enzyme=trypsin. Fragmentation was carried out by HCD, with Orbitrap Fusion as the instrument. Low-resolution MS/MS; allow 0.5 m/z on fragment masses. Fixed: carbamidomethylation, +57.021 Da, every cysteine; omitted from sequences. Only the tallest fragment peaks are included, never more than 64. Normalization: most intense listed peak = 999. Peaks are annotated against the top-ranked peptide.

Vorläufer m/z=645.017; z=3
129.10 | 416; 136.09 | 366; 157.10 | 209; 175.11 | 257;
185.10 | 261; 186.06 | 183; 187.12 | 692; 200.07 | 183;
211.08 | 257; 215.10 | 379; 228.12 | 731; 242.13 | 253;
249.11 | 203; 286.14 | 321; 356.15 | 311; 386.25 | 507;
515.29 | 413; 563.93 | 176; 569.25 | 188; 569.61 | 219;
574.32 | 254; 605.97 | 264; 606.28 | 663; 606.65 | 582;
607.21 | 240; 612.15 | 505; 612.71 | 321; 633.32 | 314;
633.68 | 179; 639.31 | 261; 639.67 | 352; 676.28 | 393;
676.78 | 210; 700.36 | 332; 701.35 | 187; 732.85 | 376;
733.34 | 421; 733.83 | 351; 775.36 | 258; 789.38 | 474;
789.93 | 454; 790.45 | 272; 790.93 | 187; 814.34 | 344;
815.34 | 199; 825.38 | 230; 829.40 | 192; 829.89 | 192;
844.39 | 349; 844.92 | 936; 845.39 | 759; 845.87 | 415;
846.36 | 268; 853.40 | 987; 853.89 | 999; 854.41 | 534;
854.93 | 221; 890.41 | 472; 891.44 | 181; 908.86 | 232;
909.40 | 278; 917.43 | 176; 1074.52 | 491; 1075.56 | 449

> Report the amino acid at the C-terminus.
Arginine (R)

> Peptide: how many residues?
It contains 16 residues.

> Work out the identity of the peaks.
175.11  y1 +R
386.25  y3 +PN
515.29  y4 +E
700.36  y6 +GK
814.34  y7 +N
612.71  y10++ +DFF
676.28  y11++ +K
733.34  y12++ +I
789.38  y13++ +L
853.89  y14++ +Q
569.61  y14+++
917.43  y15++ +Q
228.12  b2 +VQ
356.15  b3 +Q
825.38  b7
157.10  y1-H2O
211.08  b2-NH3
200.07  a2
639.31  precursor-H2O+++
701.35  y6 isotope
815.34  y7 isotope

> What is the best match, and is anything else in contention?
VQQLIKDFFNGKEPNR
Chance of being right: 0.99

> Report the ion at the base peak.
That's y14++ at m/z 853.89, in other words the last 14 residues (QLIKDFFNGKEPNR), charge 2+.

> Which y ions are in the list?
y1, y3, y4, y6, y7, y10, y11, y12, y13, y14 and y15.

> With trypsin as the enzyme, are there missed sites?
The number of missed sites is 2: after K6 and K12.

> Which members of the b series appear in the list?
b2, b3 and b7.